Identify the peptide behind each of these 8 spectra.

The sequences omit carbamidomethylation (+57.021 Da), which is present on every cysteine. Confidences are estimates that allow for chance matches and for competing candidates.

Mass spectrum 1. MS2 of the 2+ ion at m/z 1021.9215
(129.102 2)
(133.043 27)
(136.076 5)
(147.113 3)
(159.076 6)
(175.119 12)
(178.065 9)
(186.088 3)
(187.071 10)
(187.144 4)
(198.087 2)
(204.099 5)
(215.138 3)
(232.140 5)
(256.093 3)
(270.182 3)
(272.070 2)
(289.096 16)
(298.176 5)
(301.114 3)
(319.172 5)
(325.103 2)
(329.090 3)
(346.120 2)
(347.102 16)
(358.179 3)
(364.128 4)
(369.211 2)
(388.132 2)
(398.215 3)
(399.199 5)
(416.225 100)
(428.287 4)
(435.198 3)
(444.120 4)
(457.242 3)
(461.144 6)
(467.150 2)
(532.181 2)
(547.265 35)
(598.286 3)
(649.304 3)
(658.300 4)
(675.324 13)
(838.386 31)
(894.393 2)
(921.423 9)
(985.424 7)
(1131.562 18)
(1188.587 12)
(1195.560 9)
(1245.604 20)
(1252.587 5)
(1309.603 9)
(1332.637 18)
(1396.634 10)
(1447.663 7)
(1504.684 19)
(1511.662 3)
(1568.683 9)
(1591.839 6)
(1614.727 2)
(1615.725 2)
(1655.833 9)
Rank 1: DACQGDSGGPLM(+15.99)YQMPSGR
ID confidence: high, 99%
Backbone bonds with an ion: 16 of 18
Order not shown by the fragments: D1-A2, P10-L11
Peak labels:
y1 +R	175.119
y2 +G	232.140
y3 +S	319.172
y4 +P	416.225
y5 +M	547.265
y6 +Q	675.324
y7 +Y	838.386
y8 +M(+15.99)	985.424
y10 +PL	1195.560
y10^2	598.286
y11 +G	1252.587
y12 +G	1309.603
y13 +S	1396.634
y14 +D	1511.662
y15 +G	1568.683
b2 +DA	187.071
b3 +C	347.102
b5 +QG	532.181
y4-H2O	398.215
y4-NH3	399.199
y6-NH3	658.300
y8-CH4SO	921.423
y10-CH4SO	1131.562
y11-CH4SO	1188.587
y12-CH4SO	1245.604
y13-CH4SO	1332.637
y14-CH4SO	1447.663
y15-CH4SO	1504.684
b3-H2O	329.090
a2	159.076
internal-QG	186.088
internal-CQ	289.096
internal-QGD	301.114
internal-CQG	346.120
internal-PLM(+15.99)	358.179
internal-CQGD	461.144
internal-PLM(+15.99)YQ	649.304
immonium C(cam)	133.043
immonium Y	136.076

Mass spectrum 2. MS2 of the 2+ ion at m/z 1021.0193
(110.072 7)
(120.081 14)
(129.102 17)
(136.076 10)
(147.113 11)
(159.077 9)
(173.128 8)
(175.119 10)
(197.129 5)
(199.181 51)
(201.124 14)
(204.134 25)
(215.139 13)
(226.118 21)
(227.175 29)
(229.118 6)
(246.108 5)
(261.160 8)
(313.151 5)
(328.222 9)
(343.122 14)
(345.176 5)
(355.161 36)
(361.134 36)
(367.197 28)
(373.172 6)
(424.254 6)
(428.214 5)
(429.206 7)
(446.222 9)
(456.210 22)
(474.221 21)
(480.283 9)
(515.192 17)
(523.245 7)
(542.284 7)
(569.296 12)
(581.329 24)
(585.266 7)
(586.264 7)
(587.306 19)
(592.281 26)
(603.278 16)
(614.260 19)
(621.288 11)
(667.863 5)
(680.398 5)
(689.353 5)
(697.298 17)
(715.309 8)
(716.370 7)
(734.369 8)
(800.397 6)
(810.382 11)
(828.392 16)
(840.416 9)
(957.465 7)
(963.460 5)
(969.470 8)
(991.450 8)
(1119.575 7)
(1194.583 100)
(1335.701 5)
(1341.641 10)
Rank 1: IITGSDLFPQECVTLYGK
ID confidence: high, 99%
Backbone bonds with an ion: 12 of 17
Order not shown by the fragments: G4-D6, P9-Q10, E11-C12
Peak labels:
y1 +K	147.113
y2 +G	204.134
y3 +Y	367.197
y4 +L	480.283
y5 +T	581.329
y6 +V	680.398
y8 +EC	969.470
y10 +PQ	1194.583
y11 +F	1341.641
b2 +II	227.175
b3 +T	328.222
b6 +GSD	587.306
y1-H2O	129.102
b6-H2O	569.296
a2	199.181
internal-TG	159.077
internal-VT-CO	173.128
internal-IT-H2O	197.129
internal-VT	201.124
internal-IT	215.139
internal-PQ	226.118
internal-DL	229.118
internal-TGS	246.108
internal-LF	261.160
internal-PQE	355.161
internal-TGSD	361.134
internal-GSDL	373.172
internal-PQEC	515.192
internal-PQECV	614.260
internal-PQECVT	715.309
immonium F	120.081
immonium Y	136.076

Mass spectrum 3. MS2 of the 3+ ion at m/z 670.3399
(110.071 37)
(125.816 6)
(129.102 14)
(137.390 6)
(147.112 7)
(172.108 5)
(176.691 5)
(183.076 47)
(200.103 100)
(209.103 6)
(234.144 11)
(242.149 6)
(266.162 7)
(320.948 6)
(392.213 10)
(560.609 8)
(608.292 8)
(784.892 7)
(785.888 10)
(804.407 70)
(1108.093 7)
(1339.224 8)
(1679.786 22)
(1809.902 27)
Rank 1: AQLQNEQQHKPVSESASK
ID confidence: fairly high, 90%
Backbone bonds with an ion: 7 of 17
Order not shown by the fragments: A1-Q2, L3-Q4, N5-K10, P11-V12, S13-E14, S15-A16
Peak labels:
y1 +K	147.112
y2 +S	234.144
y4 +SA	392.213
y6 +SE	608.292
y8 +PV	804.407
y14^2	784.892
y16 +LQ	1809.902
b2 +AQ	200.103
y1-H2O	129.102
y15-NH3	1679.786
b2-NH3	183.076
a2	172.108
internal-QL	242.149
internal-HK	266.162
immonium H	110.071

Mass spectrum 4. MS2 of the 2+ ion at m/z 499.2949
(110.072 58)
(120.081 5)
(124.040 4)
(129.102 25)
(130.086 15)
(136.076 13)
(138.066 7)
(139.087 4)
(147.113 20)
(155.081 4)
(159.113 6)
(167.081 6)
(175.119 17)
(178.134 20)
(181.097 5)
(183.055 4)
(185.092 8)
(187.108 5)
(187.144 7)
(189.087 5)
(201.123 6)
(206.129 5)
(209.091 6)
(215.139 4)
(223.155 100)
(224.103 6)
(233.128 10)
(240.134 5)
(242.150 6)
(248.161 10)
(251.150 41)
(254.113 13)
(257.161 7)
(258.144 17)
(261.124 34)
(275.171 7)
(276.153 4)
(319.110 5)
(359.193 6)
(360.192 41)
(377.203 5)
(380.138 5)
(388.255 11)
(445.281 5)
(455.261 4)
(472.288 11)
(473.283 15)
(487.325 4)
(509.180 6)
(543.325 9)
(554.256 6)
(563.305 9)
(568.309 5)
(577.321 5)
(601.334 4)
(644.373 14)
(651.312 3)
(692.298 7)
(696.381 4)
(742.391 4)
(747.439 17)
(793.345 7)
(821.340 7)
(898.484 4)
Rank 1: HIPYVIQK
ID confidence: high, 99%
Backbone bonds with an ion: 5 of 7
Order not shown by the fragments: H1-I2, P3-Y4
Peak labels:
y1 +K	147.113
y2 +Q	275.171
y3 +I	388.255
y4 +V	487.325
y6 +PY	747.439
b2 +HI	251.150
y1-H2O	129.102
y1-NH3	130.086
y2-H2O	257.161
y2-NH3	258.144
a2	223.155
internal-PY-CO	233.128
internal-IQ	242.150
internal-PY	261.124
internal-PYV	360.192
internal-PYVIQ	601.334
immonium H	110.072
immonium Y	136.076

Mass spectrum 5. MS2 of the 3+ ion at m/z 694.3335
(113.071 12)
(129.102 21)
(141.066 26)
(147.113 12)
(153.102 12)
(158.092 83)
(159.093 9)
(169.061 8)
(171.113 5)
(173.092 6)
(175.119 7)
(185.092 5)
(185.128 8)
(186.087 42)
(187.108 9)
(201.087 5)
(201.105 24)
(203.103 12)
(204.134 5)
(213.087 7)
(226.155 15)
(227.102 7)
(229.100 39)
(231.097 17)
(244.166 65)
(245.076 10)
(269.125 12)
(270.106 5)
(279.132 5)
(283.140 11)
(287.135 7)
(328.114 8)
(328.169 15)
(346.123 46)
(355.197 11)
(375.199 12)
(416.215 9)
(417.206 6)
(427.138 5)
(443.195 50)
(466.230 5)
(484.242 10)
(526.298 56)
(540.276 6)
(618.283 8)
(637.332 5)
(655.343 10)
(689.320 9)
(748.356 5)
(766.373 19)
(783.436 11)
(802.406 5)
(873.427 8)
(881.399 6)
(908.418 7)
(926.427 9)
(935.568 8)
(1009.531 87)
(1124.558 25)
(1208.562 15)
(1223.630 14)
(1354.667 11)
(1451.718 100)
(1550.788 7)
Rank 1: NATEDVPMVDPEKEPGQPK
ID confidence: high, 99%
Backbone bonds with an ion: 13 of 18
Order not shown by the fragments: N1-A2, E4-D5, P11-E12, P15-Q17
Peak labels:
y1 +K	147.113
y2 +P	244.166
y5 +PGQ	526.298
y6 +E	655.343
y7 +K	783.436
y9 +PE	1009.531
y10 +D	1124.558
y11 +V	1223.630
y12 +M	1354.667
y13 +P	1451.718
y14 +V	1550.788
b2 +NA	186.087
b3 +T	287.135
y1-H2O	129.102
y2-H2O	226.155
y3-NH3	355.197
y6-H2O	637.332
b2-NH3	169.061
b3-H2O	269.125
b3-NH3	270.106
a2	158.092
internal-AT	173.092
internal-DP-CO	185.092
internal-PM-CO	201.105
internal-TE-CO	203.103
internal-DP	213.087
internal-PE	227.102
internal-PM	229.100
internal-TE	231.097
internal-ED	245.076
internal-PGQ	283.140
internal-TED-H2O	328.114
internal-VPM	328.169
internal-TED	346.123
internal-DVPM	443.195
internal-PEKE	484.242

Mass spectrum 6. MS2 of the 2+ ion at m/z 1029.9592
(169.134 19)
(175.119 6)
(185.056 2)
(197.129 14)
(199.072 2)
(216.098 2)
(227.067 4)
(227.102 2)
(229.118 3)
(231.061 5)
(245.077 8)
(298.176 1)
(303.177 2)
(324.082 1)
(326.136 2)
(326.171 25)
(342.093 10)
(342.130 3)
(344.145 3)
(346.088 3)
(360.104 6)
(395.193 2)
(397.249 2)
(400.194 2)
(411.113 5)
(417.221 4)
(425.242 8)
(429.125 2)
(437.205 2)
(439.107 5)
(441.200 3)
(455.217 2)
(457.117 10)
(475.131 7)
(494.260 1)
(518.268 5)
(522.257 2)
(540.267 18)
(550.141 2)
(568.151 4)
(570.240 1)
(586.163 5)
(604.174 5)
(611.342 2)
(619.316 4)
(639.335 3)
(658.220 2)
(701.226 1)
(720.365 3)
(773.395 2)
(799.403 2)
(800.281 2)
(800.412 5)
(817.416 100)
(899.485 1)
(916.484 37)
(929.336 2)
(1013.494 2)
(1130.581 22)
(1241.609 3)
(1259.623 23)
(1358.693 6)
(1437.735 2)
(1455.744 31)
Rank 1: EDDDEPVEVDVPTTTNQR
ID confidence: high, 99%
Backbone bonds with an ion: 15 of 17
Order not shown by the fragments: E1-D2, V9-D10
Peak labels:
y1 +R	175.119
y2 +Q	303.177
y3 +N	417.221
y4 +T	518.268
y5 +T	619.316
y6 +T	720.365
y7 +P	817.416
y8 +V	916.484
y10 +VD	1130.581
y11 +E	1259.623
y12 +V	1358.693
y13 +P	1455.744
b2 +ED	245.077
b3 +D	360.104
b4 +D	475.131
b5 +E	604.174
b6 +P	701.226
b8 +VE	929.336
y3-NH3	400.194
y7-H2O	799.403
y9-H2O	1013.494
y11-H2O	1241.609
y13-H2O	1437.735
b2-H2O	227.067
b3-H2O	342.093
b4-H2O	457.117
b5-H2O	586.163
internal-PV-CO	169.134
internal-PV	197.129
internal-TN	216.098
internal-EP	227.102
internal-VE	229.118
internal-DD	231.061
internal-VPT	298.176
internal-EVD-H2O	326.136
internal-EPV	326.171
internal-DEP	342.130
internal-EVD	344.145
internal-DDD	346.088
internal-PVEV	425.242
internal-DEPV	441.200
internal-EPVE	455.217
internal-PVEVD	540.267
internal-PVEVDV	639.335

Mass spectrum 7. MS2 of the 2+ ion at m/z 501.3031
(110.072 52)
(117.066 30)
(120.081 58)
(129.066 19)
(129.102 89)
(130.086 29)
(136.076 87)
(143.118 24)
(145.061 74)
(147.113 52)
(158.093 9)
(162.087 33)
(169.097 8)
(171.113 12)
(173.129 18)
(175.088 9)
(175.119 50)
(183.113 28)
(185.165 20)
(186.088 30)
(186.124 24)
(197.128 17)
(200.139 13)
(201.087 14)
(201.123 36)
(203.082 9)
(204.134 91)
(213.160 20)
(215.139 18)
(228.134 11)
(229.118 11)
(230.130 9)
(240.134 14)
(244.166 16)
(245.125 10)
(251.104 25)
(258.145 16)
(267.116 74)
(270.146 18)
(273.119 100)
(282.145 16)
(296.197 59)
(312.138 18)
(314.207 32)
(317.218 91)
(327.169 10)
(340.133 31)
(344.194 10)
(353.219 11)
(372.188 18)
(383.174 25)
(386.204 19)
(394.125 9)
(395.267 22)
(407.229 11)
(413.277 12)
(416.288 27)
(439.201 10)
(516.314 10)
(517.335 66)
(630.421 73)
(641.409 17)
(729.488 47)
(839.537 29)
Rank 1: SGQVITVLGK
ID confidence: high, 99%
Backbone bonds with an ion: 8 of 9
Order not shown by the fragments: S1-G2
Peak labels:
y1 +K	147.113
y2 +G	204.134
y3 +L	317.218
y4 +V	416.288
y5 +T	517.335
y6 +I	630.421
y7 +V	729.488
b2 +SG	145.061
b3 +Q	273.119
b4 +V	372.188
y1-H2O	129.102
y1-NH3	130.086
y2-H2O	186.124
y8-H2O	839.537
a2	117.066
a3	245.125
a4	344.194
internal-VIT-H2O	296.197
internal-VIT	314.207
internal-VITV	413.277

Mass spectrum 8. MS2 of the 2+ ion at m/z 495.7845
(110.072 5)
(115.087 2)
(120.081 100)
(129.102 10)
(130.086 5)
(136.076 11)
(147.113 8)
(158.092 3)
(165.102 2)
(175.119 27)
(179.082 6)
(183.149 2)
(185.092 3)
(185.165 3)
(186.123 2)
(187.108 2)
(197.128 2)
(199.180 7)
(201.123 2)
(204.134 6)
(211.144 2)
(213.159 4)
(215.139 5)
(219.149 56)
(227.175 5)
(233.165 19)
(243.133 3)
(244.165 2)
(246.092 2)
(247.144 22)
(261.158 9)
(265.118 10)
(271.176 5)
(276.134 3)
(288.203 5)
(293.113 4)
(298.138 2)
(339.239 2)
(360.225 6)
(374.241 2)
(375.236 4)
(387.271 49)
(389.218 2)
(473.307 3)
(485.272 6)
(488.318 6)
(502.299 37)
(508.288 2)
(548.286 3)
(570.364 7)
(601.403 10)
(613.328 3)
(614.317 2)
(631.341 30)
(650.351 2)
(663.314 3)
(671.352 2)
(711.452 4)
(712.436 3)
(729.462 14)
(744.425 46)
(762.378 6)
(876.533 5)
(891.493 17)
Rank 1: VFLEQNLK
ID confidence: high, 99%
Backbone bonds with an ion: 6 of 7
Order not shown by the fragments: N6-L7
Peak labels:
y1 +K	147.113
y3 +NL	374.241
y4 +Q	502.299
y5 +E	631.341
y6 +L	744.425
y7 +F	891.493
b2 +VF	247.144
b3 +L	360.225
y1-H2O	129.102
y1-NH3	130.086
y4-NH3	485.272
y5-H2O	613.328
y5-NH3	614.317
a2	219.149
internal-LE-CO	215.139
internal-FL-CO	233.165
internal-LE	243.133
internal-FL	261.158
immonium F	120.081

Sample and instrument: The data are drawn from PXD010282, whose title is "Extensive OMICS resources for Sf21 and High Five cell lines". Organisms in this study: Spodoptera frugiperda and Trichoplusia ni. Enzymatic digestion was performed using trypsin. Note that fragments of known charge are reported as if singly charged.